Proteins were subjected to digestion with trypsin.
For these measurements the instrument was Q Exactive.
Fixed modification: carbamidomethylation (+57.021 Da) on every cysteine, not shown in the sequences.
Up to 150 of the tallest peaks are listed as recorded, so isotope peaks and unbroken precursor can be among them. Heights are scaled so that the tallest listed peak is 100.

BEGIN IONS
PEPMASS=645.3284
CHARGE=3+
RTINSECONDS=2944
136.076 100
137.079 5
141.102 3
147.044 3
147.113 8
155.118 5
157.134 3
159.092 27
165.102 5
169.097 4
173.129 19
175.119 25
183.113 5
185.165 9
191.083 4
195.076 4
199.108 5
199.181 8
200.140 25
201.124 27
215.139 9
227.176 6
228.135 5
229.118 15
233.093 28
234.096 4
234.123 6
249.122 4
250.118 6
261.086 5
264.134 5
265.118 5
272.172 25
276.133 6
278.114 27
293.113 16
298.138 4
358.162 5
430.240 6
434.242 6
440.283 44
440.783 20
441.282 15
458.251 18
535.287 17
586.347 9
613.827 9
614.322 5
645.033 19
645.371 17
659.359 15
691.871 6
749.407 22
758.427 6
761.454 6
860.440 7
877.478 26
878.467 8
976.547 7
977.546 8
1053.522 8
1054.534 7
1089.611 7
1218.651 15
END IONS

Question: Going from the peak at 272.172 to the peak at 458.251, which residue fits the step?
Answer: The match is tryptophan (W): gap 186.079, residue mass 186.079.

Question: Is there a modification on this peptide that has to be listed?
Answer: No.

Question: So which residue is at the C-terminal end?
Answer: That is arginine (R).

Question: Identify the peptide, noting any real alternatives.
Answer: {"YNFQYELVQYKWPR": 0.99}

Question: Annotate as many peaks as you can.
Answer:
y1	175.119
y2	272.172
y3	458.251
y4	586.347
y5	749.407
y6	877.478
y7	976.547
y8	1089.611
y9	1218.651
b2	278.114
y6-NH3	860.440
b2-NH3	261.086
a2	250.118
VQ-CO internal	200.140
VQ internal	228.135
YE-CO internal	265.118
FQ internal	276.133
YE internal	293.113
imm. Y	136.076
imm. W	159.092
imm. Y iso1	137.079
y7 iso1	977.546